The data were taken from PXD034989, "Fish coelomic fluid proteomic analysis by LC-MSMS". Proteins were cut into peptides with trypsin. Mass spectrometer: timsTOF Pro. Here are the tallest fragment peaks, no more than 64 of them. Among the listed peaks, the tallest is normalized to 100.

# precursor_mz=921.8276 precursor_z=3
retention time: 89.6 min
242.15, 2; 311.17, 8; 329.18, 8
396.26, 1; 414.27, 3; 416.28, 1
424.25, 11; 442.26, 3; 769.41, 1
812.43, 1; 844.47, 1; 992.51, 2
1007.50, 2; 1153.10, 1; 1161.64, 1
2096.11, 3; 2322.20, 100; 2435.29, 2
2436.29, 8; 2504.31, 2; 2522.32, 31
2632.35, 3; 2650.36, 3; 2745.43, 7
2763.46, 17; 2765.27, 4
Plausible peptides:
1) LQSIPEINEQLEHLYLQVNQINK | 60%
Peak labels:
| m/z | ion |
|---|---|
| 2322.20 | y19 |
| 2522.32 | y21 |
| 2763.46 | precursor |
| 424.25 | b4-H2O |
| 311.17 | b3-H2O |
| 329.18 | b3 |
| 2632.35 | y22-H2O |
| 414.27 | a4 |
| 442.26 | b4 |
| 2096.11 | y17 |
| 2650.36 | y22 |
| 2504.31 | y21-H2O |
| 2435.29 | y20 |
| 242.15 | b2 |
| 1007.50 | b9-NH3 |
| 1153.10 | y19-NH3++ |
| 812.43 | y20+++ |